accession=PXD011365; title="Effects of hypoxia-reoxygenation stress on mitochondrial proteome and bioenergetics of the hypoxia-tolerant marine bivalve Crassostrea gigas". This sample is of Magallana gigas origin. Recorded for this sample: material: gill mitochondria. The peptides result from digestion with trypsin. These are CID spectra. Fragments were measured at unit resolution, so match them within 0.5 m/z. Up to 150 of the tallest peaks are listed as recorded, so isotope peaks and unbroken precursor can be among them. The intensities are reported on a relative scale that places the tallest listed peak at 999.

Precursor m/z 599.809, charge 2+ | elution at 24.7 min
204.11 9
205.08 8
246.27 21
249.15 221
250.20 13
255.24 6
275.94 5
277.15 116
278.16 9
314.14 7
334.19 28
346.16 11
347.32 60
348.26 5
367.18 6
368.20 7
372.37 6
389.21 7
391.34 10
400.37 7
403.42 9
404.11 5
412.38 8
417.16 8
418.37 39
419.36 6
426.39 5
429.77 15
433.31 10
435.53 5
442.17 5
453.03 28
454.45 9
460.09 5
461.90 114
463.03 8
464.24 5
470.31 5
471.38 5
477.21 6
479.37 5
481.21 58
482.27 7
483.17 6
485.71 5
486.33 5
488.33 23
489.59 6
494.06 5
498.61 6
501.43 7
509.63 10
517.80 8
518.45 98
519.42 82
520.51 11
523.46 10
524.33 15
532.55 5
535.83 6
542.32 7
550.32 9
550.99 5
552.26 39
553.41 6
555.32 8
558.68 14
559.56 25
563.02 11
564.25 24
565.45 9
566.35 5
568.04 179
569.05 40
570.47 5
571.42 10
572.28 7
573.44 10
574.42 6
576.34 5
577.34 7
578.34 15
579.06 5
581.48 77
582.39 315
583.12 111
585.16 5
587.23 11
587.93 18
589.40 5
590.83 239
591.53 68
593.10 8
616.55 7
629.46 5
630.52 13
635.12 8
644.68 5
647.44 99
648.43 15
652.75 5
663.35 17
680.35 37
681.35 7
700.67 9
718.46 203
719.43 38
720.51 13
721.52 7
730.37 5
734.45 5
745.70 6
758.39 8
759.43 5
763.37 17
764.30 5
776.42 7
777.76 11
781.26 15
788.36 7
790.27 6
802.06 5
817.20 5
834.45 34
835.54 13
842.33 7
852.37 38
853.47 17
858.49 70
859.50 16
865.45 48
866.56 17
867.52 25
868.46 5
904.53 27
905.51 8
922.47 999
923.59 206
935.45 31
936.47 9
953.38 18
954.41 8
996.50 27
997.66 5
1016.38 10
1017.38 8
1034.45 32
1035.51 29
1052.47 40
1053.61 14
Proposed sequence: YLGM[Oxidation]AQTATVK (99%)
Modifications: oxidation on M4 | Formula: C52H87N13O17S | Explained intensity: 61% | Bond coverage: 10 of 10 | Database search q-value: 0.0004 | Observed mass: 1197.603 Da
What each peak is: y2 246.27, a2 249.15, b2 277.15, b3 334.19, y3 347.32, y4 418.37, y4 iso1 419.36, y9^2 461.90, b4 481.21, b4 iso1 482.27, y10^2 518.45, b5 552.26, b5 iso1 553.41, p-H2O^2 590.83, y6 647.44, y6 iso1 648.43, b6 680.35, b6 iso1 681.35, y7 718.46, y7 iso1 719.43, b8-H2O 834.45, b8-H2O iso1 835.54, b8 852.37, b8 iso1 853.47, y8 865.45, y8 iso1 866.56, y9-H2O 904.53, y9-H2O iso1 905.51, y9 922.47, y9 iso1 923.59, b9-H2O 935.45, b10-H2O 1034.45, b10 1052.47, b10 iso1 1053.61